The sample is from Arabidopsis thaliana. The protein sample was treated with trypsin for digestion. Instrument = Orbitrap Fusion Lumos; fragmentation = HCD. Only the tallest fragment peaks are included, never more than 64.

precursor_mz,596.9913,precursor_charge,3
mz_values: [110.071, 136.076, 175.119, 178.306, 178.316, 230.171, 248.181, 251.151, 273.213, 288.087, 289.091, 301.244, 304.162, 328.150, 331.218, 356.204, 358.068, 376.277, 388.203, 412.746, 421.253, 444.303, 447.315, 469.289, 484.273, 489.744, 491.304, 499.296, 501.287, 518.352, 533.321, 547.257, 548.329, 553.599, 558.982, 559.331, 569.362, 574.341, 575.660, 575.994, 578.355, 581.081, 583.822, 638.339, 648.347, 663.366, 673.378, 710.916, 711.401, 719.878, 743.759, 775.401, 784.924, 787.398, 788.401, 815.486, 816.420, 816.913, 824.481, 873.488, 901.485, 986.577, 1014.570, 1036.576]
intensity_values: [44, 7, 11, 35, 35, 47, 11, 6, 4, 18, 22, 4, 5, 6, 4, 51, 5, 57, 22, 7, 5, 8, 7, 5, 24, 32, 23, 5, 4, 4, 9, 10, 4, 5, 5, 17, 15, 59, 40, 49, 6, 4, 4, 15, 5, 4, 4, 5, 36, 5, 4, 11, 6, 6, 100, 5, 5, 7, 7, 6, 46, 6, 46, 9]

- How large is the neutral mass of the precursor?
  The calculation (m/z − 1.00728) × 3 returns 1787.952 Da.

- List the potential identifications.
  (+229.16)-TIDNDILHM(+15.99)DK(+229.16)
Chance of being right: 99%
Also possible: none

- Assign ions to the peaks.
  110.071 [H immonium], 230.171 [tag ion], 331.218 [b1], 356.204 [y4-CH4SO^2], 376.277 [y1], 388.203 [y4^2], 444.303 [b2], 469.289 [y6-CH4SO^2], 491.304 [y2], 501.287 [y6^2], 559.331 [b3], 574.341 [y3-CH4SO], 575.660 [precursor-CH4SO^3], 575.994 [precursor-CH4SO^3 13C], 638.339 [y3], 673.378 [b4], 711.401 [y4-CH4SO], 775.401 [y4], 788.401 [b5], 824.481 [y5-CH4SO], 873.488 [a6], 901.485 [b6], 986.577 [a7], 1014.570 [b7]

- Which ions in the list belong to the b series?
  b1, b2, b3, b4, b5, b6 and b7.